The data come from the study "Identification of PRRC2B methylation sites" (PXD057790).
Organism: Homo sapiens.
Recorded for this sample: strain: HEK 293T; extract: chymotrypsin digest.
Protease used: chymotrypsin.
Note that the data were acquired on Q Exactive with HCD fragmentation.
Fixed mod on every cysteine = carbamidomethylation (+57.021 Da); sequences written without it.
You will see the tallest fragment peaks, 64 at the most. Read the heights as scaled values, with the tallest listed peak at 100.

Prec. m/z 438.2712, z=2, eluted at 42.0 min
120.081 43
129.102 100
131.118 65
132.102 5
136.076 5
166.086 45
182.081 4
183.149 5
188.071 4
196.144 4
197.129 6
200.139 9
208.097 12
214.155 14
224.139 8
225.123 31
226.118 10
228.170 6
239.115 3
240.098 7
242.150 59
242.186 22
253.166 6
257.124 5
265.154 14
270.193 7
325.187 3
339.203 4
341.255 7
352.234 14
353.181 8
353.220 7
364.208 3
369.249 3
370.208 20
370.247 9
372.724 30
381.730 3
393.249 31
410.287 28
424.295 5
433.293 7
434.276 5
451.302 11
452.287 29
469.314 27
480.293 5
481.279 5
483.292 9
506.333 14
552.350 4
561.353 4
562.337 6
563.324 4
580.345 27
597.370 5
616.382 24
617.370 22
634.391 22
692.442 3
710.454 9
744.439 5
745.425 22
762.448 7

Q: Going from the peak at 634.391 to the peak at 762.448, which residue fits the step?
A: The gap comes to 128.057. The residue that fits is glutamine (Q), residue mass 128.059.

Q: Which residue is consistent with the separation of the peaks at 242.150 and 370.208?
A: The interval measures 128.058 and matches glutamine (Q), residue mass 128.059.

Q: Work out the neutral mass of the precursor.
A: 874.528 Da. Working: subtract the proton mass 1.00728 from the m/z, then multiply by 2.

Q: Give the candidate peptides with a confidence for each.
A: LQQLKVF
Confidence: 99%

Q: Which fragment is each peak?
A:
120.081 immonium F
166.086 y1
214.155 a2
224.139 b2-H2O
225.123 b2-NH3
228.170 internal KV
242.150 b2
242.186 internal LK
257.124 internal QQ
265.154 y2
341.255 internal LKV
353.181 b3-NH3
370.208 b3
370.247 internal QLK
381.730 y6²⁺
393.249 y3
469.314 internal QLKV
483.292 b4
506.333 y4
617.370 y5-NH3
634.391 y5
692.442 b6-H2O
710.454 b6
745.425 y6-NH3
762.448 y6

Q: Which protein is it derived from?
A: Eukaryotic translation initiation factor 3 subunit L (EIF3L, Q9Y262), residues 441 to 447.

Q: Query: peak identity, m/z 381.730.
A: The annotation at m/z 381.730 is y6²⁺, which stands for the last 6 residues (QQLKVF), charge 2+.

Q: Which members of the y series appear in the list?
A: y1, y2, y3, y4, y5 and y6.